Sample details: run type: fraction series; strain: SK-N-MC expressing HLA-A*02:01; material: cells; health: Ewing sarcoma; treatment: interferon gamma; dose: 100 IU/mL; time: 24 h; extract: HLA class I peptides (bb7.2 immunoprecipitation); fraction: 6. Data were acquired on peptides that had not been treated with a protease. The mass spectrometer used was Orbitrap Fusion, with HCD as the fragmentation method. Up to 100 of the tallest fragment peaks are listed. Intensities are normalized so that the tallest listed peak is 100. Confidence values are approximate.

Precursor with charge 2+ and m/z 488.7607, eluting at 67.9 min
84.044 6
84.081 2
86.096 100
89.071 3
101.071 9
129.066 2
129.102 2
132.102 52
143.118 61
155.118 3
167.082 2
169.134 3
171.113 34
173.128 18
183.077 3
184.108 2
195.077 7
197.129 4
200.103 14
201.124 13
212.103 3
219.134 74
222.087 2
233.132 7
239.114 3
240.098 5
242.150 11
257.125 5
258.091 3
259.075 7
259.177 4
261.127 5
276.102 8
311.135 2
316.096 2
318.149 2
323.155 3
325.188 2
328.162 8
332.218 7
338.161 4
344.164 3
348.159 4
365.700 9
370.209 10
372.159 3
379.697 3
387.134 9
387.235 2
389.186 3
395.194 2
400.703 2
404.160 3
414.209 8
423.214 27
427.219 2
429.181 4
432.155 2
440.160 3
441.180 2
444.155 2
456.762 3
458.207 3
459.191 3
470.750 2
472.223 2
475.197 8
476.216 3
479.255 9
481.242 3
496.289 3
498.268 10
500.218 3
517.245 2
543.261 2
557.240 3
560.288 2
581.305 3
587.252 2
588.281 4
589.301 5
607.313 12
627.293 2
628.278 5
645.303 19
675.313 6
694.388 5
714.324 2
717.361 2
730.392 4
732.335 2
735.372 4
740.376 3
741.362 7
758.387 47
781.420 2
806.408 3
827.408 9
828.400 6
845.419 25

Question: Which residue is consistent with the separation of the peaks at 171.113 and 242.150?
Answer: The residue mass of alanine (A) is 71.037, which matches the gap of 71.037.

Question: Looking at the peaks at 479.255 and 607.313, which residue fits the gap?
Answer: The observed gap, 128.058, agrees with the residue mass of glutamine (Q), 128.059.

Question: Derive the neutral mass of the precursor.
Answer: That works out to 975.507 Da: (m/z − 1.00728) × 2.

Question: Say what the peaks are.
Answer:
immonium L/I: 86.10
y2: 219.13
a2: 143.12
y1: 132.10
b7: 758.39
b2: 171.11
b8: 845.42
b6: 645.30
int. AQ: 200.10
y2-H2O: 201.12
y5: 607.31
b3: 242.15
b4: 370.21
b5: 498.27
b8-H2O: 827.41
y4: 479.26
immonium Q: 101.07
int. AQQM(+15.99): 475.20
int. QM(+15.99): 276.10
int. AQQ: 328.16
b7-NH3: 741.36
int. M(+15.99)I-CO: 233.13
y3: 332.22
immonium Q-NH3: 84.04
b8-NH3: 828.40
int. QQ: 257.13
int. M(+15.99)I: 261.13
b7-CH4SO: 694.39
b6-NH3: 628.28
y5-H2O: 589.30
y6: 735.37
int. M(+15.99)IS: 348.16
a7: 730.39
prec-CH4SO 2+: 456.76
b6-CH4SO: 581.31
b5-NH3: 481.24
int. QM(+15.99)IS: 476.22
int. QQM(+15.99): 404.16
y7: 806.41
int. QM(+15.99)I: 389.19
b7-H2O: 740.38
b6-H2O: 627.29
y6-H2O: 717.36
int. QQM(+15.99)I: 517.25
b8-CH4SO: 781.42

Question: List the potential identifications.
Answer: GLAQQM(+15.99)ISL (0.99)